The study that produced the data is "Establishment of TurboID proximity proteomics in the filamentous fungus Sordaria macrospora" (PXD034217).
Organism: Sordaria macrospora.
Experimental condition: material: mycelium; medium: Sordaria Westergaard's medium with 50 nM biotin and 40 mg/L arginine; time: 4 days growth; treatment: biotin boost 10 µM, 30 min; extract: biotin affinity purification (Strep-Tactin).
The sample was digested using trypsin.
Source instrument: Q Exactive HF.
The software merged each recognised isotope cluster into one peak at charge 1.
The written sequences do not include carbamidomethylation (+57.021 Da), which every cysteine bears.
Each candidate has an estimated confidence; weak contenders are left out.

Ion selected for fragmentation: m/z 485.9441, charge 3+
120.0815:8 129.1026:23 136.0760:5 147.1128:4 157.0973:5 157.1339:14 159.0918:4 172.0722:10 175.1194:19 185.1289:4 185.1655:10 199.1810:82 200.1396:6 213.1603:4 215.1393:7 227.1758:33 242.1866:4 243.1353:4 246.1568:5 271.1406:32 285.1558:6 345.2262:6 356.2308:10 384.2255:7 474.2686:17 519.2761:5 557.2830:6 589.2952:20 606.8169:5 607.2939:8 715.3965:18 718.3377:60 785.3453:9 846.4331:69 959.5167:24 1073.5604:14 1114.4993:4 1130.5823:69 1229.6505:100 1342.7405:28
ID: LLVGNLKEDEVAR
Match confidence: almost certain, 99%
Other possibilities: -
Molecular formula: C63H110N18O21 | Calculated monoisotopic mass: 1454.8093 Da | Matched intensity: 87% | Source protein: Valine--tRNA ligase, mitochondrial (SMACR_05409, A0A8S8ZMW2) | Stretches of unproven order: none
Peaks accounted for:
internal VG-CO	129.10
internal VG	157.10
internal GN	172.07
y1	175.12
internal LV-CO	185.17
a2	199.18
internal LV	213.16
b2	227.18
internal LK	242.19
y2	246.16
internal VGN	271.14
internal GNL	285.16
y3	345.23
internal NLK	356.23
internal LVGN	384.23
y4	474.27
y10-NH3²⁺	557.28
y5	589.30
y11-NH3²⁺	606.82
y6	718.34
y7	846.43
y8	959.52
y9	1073.56
y10	1130.58
y11	1229.65
y12	1342.74